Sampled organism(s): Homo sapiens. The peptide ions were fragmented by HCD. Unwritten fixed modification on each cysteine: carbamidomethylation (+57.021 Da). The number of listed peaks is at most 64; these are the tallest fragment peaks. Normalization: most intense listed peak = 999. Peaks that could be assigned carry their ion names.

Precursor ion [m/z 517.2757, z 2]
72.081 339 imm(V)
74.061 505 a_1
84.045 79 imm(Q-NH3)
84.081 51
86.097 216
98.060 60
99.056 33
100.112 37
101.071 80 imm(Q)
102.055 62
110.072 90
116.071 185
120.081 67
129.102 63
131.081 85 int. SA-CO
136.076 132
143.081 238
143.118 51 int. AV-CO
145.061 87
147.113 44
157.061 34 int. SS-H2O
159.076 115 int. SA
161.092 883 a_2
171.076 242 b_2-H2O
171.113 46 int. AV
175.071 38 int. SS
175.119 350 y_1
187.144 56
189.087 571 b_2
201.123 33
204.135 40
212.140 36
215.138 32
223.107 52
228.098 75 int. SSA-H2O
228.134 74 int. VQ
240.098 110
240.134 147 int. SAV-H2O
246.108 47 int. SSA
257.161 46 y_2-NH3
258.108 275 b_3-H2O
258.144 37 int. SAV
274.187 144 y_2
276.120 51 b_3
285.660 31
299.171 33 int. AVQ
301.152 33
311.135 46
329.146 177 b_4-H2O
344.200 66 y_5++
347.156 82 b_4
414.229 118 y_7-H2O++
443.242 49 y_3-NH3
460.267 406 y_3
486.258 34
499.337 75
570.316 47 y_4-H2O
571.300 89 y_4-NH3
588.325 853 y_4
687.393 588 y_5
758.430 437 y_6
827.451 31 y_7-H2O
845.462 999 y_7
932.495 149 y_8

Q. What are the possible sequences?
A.
1. TSSAVQWVR (confidence 99%)

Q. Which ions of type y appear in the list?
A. y1, y2, y3, y4, y5, y6, y7 and y8.

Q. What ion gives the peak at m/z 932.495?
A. The signal at m/z 932.495 is annotated y_8: the last 8 residues (SSAVQWVR), charge 1+.

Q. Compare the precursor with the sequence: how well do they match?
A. We calculate m/z 517.2749, so the error is +1.6 ppm.